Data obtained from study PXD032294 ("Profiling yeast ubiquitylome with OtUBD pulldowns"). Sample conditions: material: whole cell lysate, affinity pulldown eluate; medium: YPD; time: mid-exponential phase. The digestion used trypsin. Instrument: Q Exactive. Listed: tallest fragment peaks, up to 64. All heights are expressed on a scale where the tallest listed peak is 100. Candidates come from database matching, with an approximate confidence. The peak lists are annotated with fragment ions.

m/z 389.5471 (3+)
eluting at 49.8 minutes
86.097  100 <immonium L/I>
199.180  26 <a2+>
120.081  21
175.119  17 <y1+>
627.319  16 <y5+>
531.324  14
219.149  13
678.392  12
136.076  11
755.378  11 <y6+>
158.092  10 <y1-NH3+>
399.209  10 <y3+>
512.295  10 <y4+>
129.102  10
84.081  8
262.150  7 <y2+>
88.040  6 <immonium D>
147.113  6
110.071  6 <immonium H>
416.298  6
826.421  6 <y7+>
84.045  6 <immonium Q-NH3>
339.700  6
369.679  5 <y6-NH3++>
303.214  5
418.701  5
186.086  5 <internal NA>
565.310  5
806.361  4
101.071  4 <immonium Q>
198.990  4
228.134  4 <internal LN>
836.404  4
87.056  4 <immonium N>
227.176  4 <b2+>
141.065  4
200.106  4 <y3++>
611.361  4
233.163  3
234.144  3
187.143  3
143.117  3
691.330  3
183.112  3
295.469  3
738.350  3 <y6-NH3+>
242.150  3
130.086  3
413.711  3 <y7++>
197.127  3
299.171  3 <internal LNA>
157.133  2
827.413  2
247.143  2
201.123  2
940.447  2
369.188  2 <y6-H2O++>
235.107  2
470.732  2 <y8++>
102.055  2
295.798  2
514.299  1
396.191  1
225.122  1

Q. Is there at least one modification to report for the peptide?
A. No, none to report.

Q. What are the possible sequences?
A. LLNAQDIHSR, 99%

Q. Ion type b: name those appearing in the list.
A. b2.

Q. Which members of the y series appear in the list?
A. y1, y2, y3, y4, y5, y6, y7 and y8.

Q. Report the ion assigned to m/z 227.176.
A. The m/z 227.176 peak is b2+, meaning the first 2 residues (LL), charge 1+.

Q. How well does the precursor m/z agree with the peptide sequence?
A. Referenced to the computed m/z of 389.5474, the error is -0.8 ppm.